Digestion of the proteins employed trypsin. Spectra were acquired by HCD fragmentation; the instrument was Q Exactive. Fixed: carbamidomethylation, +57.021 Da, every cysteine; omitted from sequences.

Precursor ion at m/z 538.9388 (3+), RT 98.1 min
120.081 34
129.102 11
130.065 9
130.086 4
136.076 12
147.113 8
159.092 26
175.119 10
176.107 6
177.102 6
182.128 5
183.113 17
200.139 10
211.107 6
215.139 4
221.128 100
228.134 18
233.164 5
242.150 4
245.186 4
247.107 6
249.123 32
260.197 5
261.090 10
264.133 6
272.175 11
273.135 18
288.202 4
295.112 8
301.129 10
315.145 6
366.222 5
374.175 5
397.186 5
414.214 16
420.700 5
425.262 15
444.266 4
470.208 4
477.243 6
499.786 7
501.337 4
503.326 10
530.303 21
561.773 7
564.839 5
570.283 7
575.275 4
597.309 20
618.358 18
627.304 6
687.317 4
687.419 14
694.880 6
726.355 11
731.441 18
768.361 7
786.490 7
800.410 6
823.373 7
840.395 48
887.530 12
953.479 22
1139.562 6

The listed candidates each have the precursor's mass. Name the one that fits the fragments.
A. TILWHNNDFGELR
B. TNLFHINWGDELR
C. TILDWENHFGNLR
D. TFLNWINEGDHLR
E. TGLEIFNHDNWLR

D, i.e. TFLNWINEGDHLR.

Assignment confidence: very high
Peak identities:
- 221.128: a2
- 840.395: y7
- 120.081: immonium F
- 249.123: b2
- 159.092: immonium W
- 953.479: y8
- 597.309: y5
- 228.134: LN internal
- 273.135: NW-CO internal
- 414.214: LNW internal
- 425.262: y3
- 726.355: y6
- 175.119: y1
- 200.139: LN-CO internal
- 301.129: NW internal
- 570.283: y9^2+
- 561.773: y9-NH3^2+
- 823.373: y7-NH3
- 1139.562: y9
- 627.304: y10^2+
- 477.243: y8^2+
- 420.700: y7^2+
- 288.202: y2